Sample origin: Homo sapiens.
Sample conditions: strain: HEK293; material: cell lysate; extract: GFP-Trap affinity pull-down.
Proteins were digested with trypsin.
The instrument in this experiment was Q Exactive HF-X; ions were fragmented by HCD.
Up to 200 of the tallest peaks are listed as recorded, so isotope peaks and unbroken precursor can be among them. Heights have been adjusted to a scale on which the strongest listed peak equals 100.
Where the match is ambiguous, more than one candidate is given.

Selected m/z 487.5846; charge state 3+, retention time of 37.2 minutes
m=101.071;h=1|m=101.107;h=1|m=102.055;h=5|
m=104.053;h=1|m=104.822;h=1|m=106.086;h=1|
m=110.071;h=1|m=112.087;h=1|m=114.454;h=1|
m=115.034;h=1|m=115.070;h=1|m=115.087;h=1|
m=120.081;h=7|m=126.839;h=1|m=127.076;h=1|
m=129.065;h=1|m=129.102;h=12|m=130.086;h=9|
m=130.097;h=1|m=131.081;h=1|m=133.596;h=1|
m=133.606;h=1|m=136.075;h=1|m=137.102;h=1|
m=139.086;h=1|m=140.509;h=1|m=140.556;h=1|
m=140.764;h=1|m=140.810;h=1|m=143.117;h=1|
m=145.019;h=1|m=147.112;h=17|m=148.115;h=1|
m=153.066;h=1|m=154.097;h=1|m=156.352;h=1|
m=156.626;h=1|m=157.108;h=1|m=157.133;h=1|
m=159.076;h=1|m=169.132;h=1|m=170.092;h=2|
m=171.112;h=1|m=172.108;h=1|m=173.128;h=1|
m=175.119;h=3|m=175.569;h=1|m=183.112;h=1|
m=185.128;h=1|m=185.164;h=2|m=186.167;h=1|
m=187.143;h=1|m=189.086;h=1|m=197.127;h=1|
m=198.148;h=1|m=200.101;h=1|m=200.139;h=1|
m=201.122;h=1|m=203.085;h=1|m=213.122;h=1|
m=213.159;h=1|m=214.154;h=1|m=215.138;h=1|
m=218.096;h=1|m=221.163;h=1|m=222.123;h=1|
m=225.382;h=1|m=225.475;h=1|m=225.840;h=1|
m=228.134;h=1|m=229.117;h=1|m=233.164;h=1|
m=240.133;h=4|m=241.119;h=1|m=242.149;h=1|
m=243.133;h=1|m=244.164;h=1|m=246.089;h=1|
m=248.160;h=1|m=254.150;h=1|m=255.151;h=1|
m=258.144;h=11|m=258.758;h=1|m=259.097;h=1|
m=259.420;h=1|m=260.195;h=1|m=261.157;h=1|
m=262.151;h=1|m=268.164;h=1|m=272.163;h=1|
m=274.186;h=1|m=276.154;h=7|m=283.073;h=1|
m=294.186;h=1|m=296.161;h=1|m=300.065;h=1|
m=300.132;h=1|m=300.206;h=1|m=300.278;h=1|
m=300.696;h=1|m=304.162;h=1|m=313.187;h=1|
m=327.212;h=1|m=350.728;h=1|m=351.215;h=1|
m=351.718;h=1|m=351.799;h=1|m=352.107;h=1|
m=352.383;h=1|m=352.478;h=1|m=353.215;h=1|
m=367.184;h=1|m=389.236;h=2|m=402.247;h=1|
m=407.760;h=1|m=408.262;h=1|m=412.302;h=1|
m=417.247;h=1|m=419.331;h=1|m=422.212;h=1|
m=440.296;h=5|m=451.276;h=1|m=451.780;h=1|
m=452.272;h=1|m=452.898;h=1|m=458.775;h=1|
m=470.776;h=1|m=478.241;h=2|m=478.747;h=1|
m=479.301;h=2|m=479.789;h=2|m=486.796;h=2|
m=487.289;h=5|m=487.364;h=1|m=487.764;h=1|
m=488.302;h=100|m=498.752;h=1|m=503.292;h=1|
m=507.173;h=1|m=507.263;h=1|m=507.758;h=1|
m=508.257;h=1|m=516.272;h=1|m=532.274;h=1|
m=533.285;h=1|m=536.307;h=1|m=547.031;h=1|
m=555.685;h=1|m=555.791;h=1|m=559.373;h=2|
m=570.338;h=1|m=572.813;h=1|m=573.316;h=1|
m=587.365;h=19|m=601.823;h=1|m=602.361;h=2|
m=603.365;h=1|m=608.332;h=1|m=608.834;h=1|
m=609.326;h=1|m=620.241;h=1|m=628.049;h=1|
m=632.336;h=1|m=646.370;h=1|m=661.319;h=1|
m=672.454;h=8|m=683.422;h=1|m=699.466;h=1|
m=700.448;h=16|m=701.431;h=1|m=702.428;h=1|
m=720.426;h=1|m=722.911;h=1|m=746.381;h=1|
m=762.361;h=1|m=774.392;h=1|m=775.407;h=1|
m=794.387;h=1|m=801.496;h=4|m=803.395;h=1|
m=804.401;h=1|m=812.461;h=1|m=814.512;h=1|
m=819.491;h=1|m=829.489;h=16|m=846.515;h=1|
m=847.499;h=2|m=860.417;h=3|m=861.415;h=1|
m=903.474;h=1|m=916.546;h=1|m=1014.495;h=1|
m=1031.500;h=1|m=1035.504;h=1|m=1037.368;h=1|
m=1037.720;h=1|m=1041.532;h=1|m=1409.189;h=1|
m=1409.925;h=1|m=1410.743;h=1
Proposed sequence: NMAIQQELEKEK
Posterior probability: 0.98
PTMs: none; Chemical formula: C61H105N17O22S; Calculated monoisotopic mass: 1459.7341 Da; Precursor error: -1.4 ppm; Share of listed intensity explained: 20%; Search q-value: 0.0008; Protein match: STAM-binding protein (STAMBP, O95630); Protein positions: 135-146; Precursor neutral mass: 1459.732 Da; Order taken from the database: N1-M2, E9-K10
Fragment annotation:
y1: 147.112
y1-H2O: 129.102
y2-H2O: 258.144
y1-NH3: 130.086
y2: 276.154
imm. E: 102.055
a2: 218.096
y8-NH3++: 507.758
imm. Q: 101.071
y10++: 608.332
y10++ 13C: 608.834
y8-H2O++: 507.263
y8-NH3++ 13C: 508.257
y6: 775.407
y8++: 516.272
imm. M: 104.053
b2: 246.089
imm. K: 101.107
y7: 903.474
y4: 533.285
y9++: 572.813
y5: 646.370
y9++ 13C: 573.316
y8-NH3: 1014.495
int AIQ: 313.187
y1 13C: 148.115
Further peaks fit a co-eluting peptide: RVAIFIEK, charge 2, m/z 488.30; its peaks: b3 327.212, y3 389.236, b4 440.296, y4 536.307, b5 587.365, b6 700.448, y6 720.426, y7 819.491, b7 829.489